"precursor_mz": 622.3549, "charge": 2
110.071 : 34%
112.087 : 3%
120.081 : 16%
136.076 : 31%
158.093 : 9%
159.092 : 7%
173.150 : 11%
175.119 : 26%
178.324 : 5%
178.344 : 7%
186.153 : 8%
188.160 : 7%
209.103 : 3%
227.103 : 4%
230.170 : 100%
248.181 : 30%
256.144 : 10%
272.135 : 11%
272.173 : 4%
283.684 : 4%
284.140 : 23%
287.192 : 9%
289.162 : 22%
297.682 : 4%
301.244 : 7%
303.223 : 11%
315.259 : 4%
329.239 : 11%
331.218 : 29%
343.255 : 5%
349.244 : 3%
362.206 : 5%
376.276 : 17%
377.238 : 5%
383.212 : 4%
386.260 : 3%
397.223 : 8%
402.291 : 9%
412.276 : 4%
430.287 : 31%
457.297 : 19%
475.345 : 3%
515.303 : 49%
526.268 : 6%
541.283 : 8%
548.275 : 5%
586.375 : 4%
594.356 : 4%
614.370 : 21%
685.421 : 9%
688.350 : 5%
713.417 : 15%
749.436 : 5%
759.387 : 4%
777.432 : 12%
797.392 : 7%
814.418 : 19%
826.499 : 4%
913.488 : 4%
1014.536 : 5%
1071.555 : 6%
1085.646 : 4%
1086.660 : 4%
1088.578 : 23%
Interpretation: [TMT6plex]-TVPWLENR, high
PTMs: a TMT 6/10/11-plex tag on the N-terminus | Precursor error: +2.3 ppm | Bonds covered: 6 of 7 | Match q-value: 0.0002 | Protein: Alpha-actinin-3 (ACTN3, Q08043) | Organism: Homo sapiens | Stretches of unproven order: P3-W4
Peak annotations:
112.087 → R-NH3 immonium
158.093 → y1-NH3
159.092 → W immonium
175.119 → y1
230.170 → intact tag
272.135 → y2-NH3
289.162 → y2
303.223 → a1
331.218 → b1
397.223 → int. PWL
402.291 → a2
412.276 → b2-H2O
430.287 → b2
526.268 → int. PWLE
685.421 → a4
713.417 → b4
797.392 → y6-NH3
814.418 → y6
826.499 → b5
913.488 → y7
Likely co-fragmented peptide: [TMT6plex]-LGDVYVNDAFGTAHR (3+), giving y3 383.212, b3 515.303, y5 541.283, b4 614.370, y6 688.350, y7 759.387, b5 777.432

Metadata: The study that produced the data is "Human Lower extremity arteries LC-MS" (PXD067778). The sample is from Homo sapiens. Recorded for this sample: material: lower extremity artery. Peptides were generated by digestion with trypsin. Run on TripleTOF 5600, fragmented with HCD.